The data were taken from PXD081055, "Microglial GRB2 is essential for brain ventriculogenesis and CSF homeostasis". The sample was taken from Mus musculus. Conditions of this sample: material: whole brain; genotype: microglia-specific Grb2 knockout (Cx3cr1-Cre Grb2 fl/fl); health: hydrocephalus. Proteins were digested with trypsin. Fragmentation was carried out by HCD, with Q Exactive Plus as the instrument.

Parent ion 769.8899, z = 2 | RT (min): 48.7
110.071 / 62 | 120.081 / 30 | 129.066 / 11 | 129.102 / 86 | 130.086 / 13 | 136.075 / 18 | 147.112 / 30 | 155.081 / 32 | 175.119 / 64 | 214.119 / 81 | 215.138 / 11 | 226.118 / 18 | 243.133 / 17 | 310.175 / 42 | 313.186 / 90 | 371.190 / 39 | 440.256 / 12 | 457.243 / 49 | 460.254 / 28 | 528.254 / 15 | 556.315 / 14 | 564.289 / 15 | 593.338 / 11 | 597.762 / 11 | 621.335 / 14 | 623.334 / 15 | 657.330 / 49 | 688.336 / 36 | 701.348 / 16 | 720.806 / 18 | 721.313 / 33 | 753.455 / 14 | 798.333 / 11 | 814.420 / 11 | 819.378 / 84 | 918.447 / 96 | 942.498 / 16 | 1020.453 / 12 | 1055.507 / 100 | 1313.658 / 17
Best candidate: LEQLHVMQEQQR (0.99)
Modified residues: none | Theoretical neutral mass: 1537.7671 Da | Precursor mass error: -1.2 ppm | Matched intensity: 41% | Species: Mus musculus | Order not fixed by the main ion series: L1-E2, Q8-Q11
Assigned peaks: 175.12 [y1], 688.34 [y5], 819.38 [y6], 918.45 [y7], 1055.51 [y8], 528.25 [y8 2+], 243.13 [b2], 371.19 [b3], 621.34 [b5], 215.14 [a2], 593.34 [a5], 110.07 [imm(H)]